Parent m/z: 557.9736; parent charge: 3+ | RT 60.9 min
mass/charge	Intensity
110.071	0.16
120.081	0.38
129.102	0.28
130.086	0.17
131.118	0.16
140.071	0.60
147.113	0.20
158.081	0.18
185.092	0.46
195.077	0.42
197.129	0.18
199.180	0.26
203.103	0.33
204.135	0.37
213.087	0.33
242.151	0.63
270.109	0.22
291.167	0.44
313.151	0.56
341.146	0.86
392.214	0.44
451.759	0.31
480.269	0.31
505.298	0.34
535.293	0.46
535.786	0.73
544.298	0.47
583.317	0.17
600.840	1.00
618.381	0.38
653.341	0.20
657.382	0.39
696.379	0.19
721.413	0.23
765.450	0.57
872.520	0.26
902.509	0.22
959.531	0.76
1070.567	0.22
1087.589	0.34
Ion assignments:
ion	m/z
y1+	147.113
y2+	204.135
y3+	291.167
y4+	392.214
y5+	505.298
y6+	618.381
y7+	765.450
y8+	902.509
y8++	451.759
y9+	959.531
y9++	480.269
y10+	1087.589
y10++	544.298
y11++	600.840
y12++	657.382
y14++	721.413
y1-H2O+	129.102
y1-NH3+	130.086
y10-NH3+	1070.567
y10-H2O++	535.293
y10-NH3++	535.786
b2-H2O+	213.087
b3-H2O+	270.109
b4-H2O+	341.146
a2+	203.103
internal LQ	242.151
Imm-H	110.071
Imm-F	120.081
First choice: ETGALLQGHFLLTSGK, firm, 99%
Molecular formula: C75H122N20O23
Precursor mass error: -0.1 ppm
Bond coverage: 13 of 15
From protein: Orotate phosphoribosyltransferase (pyrE, A0A857DNG1)
Species: Dehalobacter restrictus
Measured neutral mass: 1670.899 Da
Order taken from the database: E1-T2, G3-A4

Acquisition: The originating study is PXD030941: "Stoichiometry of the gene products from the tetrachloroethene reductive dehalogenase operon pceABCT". The sample was prepared from Dehalobacter restrictus. Protease: trypsin. Instrument = Orbitrap Exploris 480; fragmentation = HCD.